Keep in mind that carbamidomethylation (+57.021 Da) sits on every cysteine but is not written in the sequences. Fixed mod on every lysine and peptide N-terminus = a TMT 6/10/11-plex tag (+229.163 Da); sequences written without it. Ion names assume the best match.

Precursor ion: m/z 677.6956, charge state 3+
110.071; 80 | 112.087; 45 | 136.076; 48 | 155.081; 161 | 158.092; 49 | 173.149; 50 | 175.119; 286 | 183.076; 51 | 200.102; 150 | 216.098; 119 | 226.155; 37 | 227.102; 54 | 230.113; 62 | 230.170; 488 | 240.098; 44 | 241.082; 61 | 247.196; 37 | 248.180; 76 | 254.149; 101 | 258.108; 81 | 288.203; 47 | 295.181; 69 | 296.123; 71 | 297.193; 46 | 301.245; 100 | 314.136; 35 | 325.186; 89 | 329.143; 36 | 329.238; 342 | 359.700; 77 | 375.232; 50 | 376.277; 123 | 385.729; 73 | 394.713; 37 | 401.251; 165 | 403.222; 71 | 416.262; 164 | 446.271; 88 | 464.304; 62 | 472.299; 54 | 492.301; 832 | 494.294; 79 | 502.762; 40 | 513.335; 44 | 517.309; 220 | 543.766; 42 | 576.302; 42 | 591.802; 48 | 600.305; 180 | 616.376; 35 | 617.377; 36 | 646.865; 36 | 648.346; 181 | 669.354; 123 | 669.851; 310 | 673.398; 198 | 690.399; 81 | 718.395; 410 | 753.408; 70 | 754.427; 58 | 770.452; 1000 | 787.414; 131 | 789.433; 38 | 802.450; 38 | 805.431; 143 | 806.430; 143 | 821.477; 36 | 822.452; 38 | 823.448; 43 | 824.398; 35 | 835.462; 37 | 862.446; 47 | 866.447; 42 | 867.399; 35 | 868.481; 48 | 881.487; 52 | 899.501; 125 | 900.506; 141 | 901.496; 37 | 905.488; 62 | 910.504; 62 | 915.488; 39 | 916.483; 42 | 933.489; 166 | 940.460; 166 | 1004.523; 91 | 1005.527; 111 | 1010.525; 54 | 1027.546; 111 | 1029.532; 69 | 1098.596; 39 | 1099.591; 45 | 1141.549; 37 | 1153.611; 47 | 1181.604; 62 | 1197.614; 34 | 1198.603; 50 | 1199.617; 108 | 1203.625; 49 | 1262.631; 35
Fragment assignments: 770.452: y8, 492.301: b2, 230.170: whole tag, 718.395: b4, 329.238: b1, 175.119: y1, 517.309: y5, 673.398: y7, 933.489: b6, 155.081: internal PG, 200.102: internal QA, 806.430: b5 M+1, 805.431: b5, 900.506: y9 M+1, 787.414: b5-H2O, 899.501: y9, 216.098: internal SQ, 1005.527: b7 M+1, 1027.546: y10, 254.149: internal PGV, 301.245: a1, 1004.523: b7, 325.186: internal PGVA, 446.271: y4, 690.399: a4, 258.108: internal QE, 385.729: y8²⁺, 296.123: internal PES-H2O, 905.488: a6, 464.304: a2, 230.113: internal AAS, 1010.525: y10-NH3, 227.102: internal PE, 881.487: y9-H2O, 375.232: y3, 158.092: y1-NH3, 136.076: immonium Y, 288.203: y2, 1099.591: y11 M+1, 112.087: immonium R-NH3, 240.098: internal QE-H2O, 1098.596: y11, 329.143: internal AQE, 314.136: internal PES, 616.376: y6
Matches: {"VYPESQAQEPGVAASLR": "very high"}
Mods: only the fixed ones | Elemental formula: C86[13C]4H144N23[15N]O29 | Explained intensity: 65% | Backbone bonds with an ion: 15 of 16 | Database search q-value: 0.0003 | Species: Homo sapiens | Measured neutral mass: 2030.065 Da

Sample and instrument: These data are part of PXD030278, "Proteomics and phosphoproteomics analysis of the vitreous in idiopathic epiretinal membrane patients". Species sampled: Homo sapiens. Sample conditions: material: vitreous humor. Protein digestion was performed with trypsin. The fragmentation method was HCD, and the measurements were made on Orbitrap Exploris 480.